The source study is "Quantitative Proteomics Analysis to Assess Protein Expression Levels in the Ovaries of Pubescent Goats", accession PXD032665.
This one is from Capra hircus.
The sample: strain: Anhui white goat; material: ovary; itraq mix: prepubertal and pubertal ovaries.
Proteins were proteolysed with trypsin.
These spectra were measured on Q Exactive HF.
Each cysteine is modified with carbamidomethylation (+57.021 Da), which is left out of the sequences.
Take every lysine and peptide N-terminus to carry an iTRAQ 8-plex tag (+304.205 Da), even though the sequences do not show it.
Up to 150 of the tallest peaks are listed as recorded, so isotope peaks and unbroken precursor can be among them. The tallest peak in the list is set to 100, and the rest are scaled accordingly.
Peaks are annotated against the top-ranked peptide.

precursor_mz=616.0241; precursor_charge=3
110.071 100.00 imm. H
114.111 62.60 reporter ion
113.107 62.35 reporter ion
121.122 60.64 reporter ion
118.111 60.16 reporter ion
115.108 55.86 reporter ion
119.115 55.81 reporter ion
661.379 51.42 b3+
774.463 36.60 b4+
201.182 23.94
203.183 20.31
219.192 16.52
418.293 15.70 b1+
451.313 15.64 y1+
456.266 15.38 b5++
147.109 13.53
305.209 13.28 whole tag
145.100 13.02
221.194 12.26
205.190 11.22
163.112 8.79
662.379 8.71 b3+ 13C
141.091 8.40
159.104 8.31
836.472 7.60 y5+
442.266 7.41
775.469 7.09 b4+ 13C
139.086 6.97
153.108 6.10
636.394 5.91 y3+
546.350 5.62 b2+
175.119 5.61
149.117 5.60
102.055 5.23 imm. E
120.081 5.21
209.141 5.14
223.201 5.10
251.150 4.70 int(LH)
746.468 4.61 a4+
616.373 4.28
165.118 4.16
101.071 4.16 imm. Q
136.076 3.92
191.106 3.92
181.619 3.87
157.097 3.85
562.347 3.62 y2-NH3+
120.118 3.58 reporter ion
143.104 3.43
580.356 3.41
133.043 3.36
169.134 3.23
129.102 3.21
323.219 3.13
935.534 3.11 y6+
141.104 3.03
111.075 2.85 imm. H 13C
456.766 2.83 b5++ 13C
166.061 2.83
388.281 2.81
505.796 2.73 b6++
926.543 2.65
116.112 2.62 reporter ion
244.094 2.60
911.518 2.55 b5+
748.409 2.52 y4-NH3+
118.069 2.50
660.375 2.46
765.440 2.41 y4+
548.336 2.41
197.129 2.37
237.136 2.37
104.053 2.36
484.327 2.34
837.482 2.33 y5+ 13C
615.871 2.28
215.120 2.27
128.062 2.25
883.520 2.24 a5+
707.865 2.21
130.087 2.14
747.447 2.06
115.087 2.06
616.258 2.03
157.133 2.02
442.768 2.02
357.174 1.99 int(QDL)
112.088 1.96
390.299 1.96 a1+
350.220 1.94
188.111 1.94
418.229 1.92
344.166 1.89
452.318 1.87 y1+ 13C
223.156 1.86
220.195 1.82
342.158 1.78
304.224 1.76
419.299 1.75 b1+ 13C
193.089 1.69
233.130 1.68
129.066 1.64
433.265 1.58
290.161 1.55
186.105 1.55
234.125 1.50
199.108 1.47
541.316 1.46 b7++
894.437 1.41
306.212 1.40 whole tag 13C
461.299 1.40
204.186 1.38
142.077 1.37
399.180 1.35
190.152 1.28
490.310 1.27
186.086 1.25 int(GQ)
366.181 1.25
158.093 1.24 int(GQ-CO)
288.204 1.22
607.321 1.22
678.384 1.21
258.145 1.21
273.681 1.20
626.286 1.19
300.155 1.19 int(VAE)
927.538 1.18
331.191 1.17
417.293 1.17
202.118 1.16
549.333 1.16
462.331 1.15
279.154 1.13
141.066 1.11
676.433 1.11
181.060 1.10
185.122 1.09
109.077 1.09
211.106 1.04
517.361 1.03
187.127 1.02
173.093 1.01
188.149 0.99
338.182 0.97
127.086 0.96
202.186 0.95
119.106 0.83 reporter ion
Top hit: LQDLHVAEGQK
Chance of being right: 99%
PTMs: only the fixed ones
Precursor mass error: -3.5 ppm
Bonds covered: 9 of 10
Protein match: Myosin light chain kinase, smooth muscle (MYLK, A0A452ET89)
Residues: 1093-1103
Measured neutral mass: 1845.050 Da
Residues the ladder does not order: G9-Q10